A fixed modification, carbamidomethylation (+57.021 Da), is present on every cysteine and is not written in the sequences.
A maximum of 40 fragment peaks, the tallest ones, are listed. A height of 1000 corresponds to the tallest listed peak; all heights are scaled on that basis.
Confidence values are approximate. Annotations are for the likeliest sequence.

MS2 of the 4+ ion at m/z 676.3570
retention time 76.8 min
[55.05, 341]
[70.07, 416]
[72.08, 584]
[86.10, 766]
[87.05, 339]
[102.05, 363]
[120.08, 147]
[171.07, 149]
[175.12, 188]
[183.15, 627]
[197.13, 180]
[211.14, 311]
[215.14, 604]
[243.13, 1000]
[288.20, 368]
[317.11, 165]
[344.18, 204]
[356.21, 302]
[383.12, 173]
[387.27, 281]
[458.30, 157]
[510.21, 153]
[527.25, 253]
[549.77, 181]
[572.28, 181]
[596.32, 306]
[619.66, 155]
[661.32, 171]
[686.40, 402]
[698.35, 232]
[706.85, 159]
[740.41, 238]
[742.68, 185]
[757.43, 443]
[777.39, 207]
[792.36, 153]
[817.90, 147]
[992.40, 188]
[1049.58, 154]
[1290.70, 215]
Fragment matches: 243.13 b2, 86.10 imm. L/I, 215.14 a2, 72.08 imm. V, 757.43 y7, 70.07 imm. P, 686.40 y6, 288.20 y2, 87.05 imm. N, 596.32 b11 2+, 356.21 b3, 387.27 y3, 527.25 int(PISND), 740.41 y7-NH3, 698.35 y13-NH3 2+, 1290.70 b12, 175.12 y1, 549.77 y10-NH3 2+, 197.13 int(VP), 317.11 int(SND), 706.85 y13 2+, 458.30 y4
Interpretation: LEIIGNLVHDSVPISNDEANNAVIR (0.90)
Modified residues: none | Chemical formula: C116H192N34O40 | Calculated monoisotopic mass: 2701.4035 Da | Cleavages seen: 10 of 24 | Observed mass: 2701.399 Da | Stretches of unproven order: L1-E2, I4-S11, P13-E18

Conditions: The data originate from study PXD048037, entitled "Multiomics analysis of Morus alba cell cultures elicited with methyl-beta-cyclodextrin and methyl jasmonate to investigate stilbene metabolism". Organism of origin: Morus alba. Conditions of this sample: material: suspension culture cells; extract: total protein, phenol extraction, tryptic digest. The protease used was trypsin. The mass spectrometer used was 6550 iFunnel Q-TOF LC/MS, with CID as the fragmentation method.